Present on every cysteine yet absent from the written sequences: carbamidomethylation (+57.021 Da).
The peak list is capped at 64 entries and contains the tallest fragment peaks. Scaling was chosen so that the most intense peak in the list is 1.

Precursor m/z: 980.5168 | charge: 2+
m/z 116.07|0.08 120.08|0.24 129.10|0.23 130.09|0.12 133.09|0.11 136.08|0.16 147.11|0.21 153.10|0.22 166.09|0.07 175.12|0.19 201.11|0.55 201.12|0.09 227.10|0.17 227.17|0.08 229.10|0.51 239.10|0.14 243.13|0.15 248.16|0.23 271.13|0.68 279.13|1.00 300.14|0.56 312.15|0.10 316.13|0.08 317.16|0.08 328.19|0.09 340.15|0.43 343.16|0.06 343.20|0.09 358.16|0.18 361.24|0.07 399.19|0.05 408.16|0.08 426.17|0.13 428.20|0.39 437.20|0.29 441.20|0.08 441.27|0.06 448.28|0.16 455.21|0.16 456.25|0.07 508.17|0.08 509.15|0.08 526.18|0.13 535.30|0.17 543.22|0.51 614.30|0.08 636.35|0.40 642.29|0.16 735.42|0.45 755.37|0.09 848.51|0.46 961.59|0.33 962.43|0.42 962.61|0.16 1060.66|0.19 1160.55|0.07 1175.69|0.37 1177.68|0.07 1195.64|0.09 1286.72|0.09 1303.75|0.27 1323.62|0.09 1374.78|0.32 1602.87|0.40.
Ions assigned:
| m/z | ion |
|---|---|
| 271.13 | b2 |
| 300.14 | int(PMA) |
| 201.11 | int(PM-CO) |
| 543.22 | int(PMAQD) |
| 229.10 | int(PM) |
| 848.51 | y8 |
| 735.42 | y7 |
| 340.15 | b3-H2O |
| 636.35 | y6 |
| 1602.87 | y15 |
| 428.20 | int(PMAQ) |
| 1175.69 | y11 |
| 961.59 | y9 |
| 1374.78 | y13 |
| 437.20 | b4-H2O |
| 1303.75 | y12 |
| 248.16 | y2 |
| 129.10 | y1-H2O |
| 147.11 | y1 |
| 1060.66 | y10 |
| 358.16 | b3 |
| 535.30 | y5 |
| 455.21 | b4 |
| 448.28 | y4 |
| 642.29 | int(PMAQDV) |
| 243.13 | a2 |
| 130.09 | y1-NH3 |
| 328.19 | int(DVI) |
| 1286.72 | y12-NH3 |
| 201.12 | int(LS) |
| 316.13 | int(SPM) |
| 227.17 | int(II) |
| 361.24 | y3 |
| 456.25 | int(QDVI) |
| 343.16 | int(QDV) |
| 441.27 | int(DVII) |
Best candidate: (+27.99)-ELSPMAQDVIIVTSSLTK (fairly high, 90%)
Modified residues: formylation on the N-terminus
Formula: C85H146N20O30S
Precursor error: -2.2 ppm
Share of listed intensity explained: 69%

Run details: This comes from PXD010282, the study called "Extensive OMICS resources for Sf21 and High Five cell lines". Organisms in this study: Spodoptera frugiperda and Trichoplusia ni. Conditions of this sample: strain: Sf21; material: cells; extract: tryptic peptides, high pH reversed-phase prefractionated; method: MaxQuant Andromeda peak list, HCD FTMS. Proteins were cut into peptides with trypsin. Processing: isotope clusters collapsed and converted to charge 1; other peaks left as measured.